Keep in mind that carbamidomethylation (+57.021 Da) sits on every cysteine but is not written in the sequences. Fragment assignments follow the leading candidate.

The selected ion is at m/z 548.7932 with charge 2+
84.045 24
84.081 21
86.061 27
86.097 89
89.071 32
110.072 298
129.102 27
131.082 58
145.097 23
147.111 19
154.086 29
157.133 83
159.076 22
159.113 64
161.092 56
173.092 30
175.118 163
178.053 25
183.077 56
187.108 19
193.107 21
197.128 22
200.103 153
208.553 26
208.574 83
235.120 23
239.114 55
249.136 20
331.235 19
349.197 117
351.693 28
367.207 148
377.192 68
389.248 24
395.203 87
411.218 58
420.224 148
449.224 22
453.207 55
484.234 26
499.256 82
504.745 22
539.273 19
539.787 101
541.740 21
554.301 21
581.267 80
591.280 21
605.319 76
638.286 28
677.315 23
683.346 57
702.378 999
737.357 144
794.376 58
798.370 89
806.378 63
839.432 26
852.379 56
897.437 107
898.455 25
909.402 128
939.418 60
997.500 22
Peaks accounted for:
84.05: imm E-H2O
86.10: imm L/I
110.07: imm H
129.10: a2+
131.08: internal GT-CO
159.08: internal GT
175.12: y1+
235.12: internal HP
239.11: internal TH
351.69: y6++
367.21: a4+
377.19: b4-H2O+
389.25: y3+
395.20: b4+
411.22: b8++
420.22: y7++
499.26: y9++
539.79: precursor-H2O++
605.32: y5+
702.38: y6+
839.43: y7+
997.50: y9+
Match: VGTHPSELTR
Reliability: 99%
Formula: C46H77N15O16; Calculated mass: 1095.5673 Da; Precursor error: +4.2 ppm; Intensity explained: 56%; Bonds covered: 7 of 9; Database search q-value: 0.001; Protein: Condensation domain-containing protein involved in non-ribosomal peptide synthesis (RAM_31965, A0A9R0P1Z3); Protein positions: 1101-1110

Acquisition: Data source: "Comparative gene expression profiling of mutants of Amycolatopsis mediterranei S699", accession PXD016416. The sample was prepared from Amycolatopsis mediterranei S699. Conditions of this sample: material: cells. The digest was prepared with trypsin. Measurements were performed with Q Exactive as the instrument.